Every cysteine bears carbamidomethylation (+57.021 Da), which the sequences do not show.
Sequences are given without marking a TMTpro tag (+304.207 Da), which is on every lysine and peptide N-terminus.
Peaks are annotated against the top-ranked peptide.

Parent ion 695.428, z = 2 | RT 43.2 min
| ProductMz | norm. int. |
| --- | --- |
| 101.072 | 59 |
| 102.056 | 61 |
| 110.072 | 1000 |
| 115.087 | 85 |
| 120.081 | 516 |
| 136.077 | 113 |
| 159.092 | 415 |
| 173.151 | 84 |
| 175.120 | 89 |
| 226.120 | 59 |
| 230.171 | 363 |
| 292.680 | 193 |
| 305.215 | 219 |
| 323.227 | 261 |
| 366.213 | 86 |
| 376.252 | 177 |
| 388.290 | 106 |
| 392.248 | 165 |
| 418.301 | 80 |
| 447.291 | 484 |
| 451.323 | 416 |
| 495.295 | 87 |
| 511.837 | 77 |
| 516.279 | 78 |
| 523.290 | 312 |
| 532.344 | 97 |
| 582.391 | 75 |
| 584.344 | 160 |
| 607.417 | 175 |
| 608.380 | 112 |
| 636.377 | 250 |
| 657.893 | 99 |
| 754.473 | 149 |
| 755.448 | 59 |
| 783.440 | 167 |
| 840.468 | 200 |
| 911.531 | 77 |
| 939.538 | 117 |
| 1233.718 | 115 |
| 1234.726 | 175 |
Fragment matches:
* 451.323 = y1
* 607.417 = y3
* 392.248 = b1
* 523.290 = b2
* 636.377 = b3
* 783.440 = b4
* 840.468 = b5
* 939.538 = b6
* 495.295 = a2
* 608.380 = a3
* 755.448 = a4
* 120.081 = immonium F
* 305.215 = intact tag
Likeliest peptide: SMIFGVK
Estimated confidence: 0.99
Explained intensity: 37% | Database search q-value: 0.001 | Protein match: Kinase suppressor of Ras 1 (Ksr1, Q61097) | Protein positions: 352-358 | Neutral mass: 1388.841 Da | Order not fixed by the main ion series: none

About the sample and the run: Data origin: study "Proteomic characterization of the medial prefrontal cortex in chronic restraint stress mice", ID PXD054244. Species: Mus musculus. Sample details: material: medial prefrontal cortex. Proteolysis: trypsin. Instrument = Orbitrap Fusion Lumos.